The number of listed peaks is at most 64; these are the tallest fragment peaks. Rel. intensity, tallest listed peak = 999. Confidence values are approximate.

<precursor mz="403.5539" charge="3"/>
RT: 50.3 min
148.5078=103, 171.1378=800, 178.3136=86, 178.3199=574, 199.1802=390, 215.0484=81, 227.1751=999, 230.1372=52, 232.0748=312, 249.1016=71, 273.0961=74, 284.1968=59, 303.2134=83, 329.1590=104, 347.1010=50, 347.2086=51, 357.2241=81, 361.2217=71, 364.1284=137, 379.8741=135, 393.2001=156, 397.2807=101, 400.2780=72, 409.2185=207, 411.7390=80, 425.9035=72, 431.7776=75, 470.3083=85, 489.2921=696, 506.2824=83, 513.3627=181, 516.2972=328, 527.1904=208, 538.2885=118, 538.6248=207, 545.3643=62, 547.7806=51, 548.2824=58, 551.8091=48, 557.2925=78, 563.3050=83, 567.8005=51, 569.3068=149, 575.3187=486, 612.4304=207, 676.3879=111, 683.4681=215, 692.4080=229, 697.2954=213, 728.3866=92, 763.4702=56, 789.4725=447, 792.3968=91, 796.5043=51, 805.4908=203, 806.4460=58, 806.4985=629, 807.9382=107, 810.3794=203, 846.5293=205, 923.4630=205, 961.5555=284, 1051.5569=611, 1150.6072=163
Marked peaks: {"232.0748": "b2", "249.1016": "c2", "284.1968": "internal AVL", "303.2134": "y2", "347.1010": "b3", "364.1284": "c3", "379.8741": "y9 3+", "397.2807": "internal AVLL", "400.2780": "z3", "431.7776": "y7 2+", "489.2921": "y8 2+", "513.3627": "z4", "527.1904": "c4", "569.3068": "y9 2+", "612.4304": "z5", "683.4681": "z6", "697.2954": "c6", "810.3794": "c7", "846.5293": "z7", "923.4630": "c8", "961.5555": "z8", "1051.5569": "c9"}
Best hit: AC(cam)DYAVLLKR (99%)
Modifications: carbamidomethylation on C2
Chemical formula: C53H89N15O15S
Theoretical neutral mass: 1207.6383 Da
Precursor error: +1.3 ppm
Share of listed intensity explained: 36%
Backbone bonds with an ion: 9 of 9
Precursor neutral mass: 1207.640 Da

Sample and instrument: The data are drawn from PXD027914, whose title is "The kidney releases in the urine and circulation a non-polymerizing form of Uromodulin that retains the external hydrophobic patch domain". Experimental condition: organism: Homo sapiens; method: Orbitrap Fusion Lumos, trypsin digest, EThcD. Proteins were subjected to digestion with trypsin. Frag. method: EThcD.